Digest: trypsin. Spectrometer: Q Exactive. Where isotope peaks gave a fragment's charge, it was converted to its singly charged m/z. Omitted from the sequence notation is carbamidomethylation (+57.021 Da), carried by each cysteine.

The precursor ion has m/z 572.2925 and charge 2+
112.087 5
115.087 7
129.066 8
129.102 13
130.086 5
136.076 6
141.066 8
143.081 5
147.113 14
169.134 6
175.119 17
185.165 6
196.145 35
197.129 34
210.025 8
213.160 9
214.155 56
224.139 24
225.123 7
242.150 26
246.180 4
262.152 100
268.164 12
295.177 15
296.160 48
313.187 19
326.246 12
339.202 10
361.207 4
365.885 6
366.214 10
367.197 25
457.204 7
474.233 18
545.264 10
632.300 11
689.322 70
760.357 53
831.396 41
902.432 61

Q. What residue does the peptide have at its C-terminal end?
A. Arginine [R].

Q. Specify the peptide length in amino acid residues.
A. 12 residues long.

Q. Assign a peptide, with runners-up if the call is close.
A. QLAAAGSAPDSR [secure, 99%]

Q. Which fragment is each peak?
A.
y2	262.152
y7	689.322
y10	902.432
a2	214.155
y8	760.357
b3-17	296.160
y9	831.396
b2	242.150
b4-17	367.197
b2-18	224.139
b3	313.187
y4	474.233
y1	175.119
b3-18	295.177
y6	632.300
b4-18	366.214
y5	545.264
int(AG)	129.066
y4-17	457.204
b2-17	225.123
int(AA-28)	115.087
int(AA)	143.081
R-17 immonium	112.087